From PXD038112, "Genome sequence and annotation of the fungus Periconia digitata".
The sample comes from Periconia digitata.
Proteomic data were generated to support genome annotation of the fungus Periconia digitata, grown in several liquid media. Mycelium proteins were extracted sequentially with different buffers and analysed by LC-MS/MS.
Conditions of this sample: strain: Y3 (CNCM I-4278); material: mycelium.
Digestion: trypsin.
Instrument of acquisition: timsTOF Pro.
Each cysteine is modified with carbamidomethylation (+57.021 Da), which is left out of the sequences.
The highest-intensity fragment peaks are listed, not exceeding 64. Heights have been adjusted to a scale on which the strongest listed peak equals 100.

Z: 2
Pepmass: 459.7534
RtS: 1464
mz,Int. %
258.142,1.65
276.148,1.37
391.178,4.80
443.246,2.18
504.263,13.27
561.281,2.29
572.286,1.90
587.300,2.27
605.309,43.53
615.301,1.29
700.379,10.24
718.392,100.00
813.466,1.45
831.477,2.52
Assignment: SLLTLDEK
Certainty: 99%
Precursor mass error: -16.0 ppm
Cleavages seen: 5 of 7
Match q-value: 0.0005
Protein: 40S ribosomal protein S9 (PDIGIT_LOCUS9055, A0A9W4UJ58)
Residues: 56-63
Organism: Periconia digitata
Order not shown by the fragments: D6-K8
Ions assigned:
391.178: y3
504.263: y4
605.309: y5
718.392: y6
831.477: y7
258.142: y2-H2O
587.300: y5-H2O
700.379: y6-H2O
813.466: y7-H2O
443.246: internal LTLD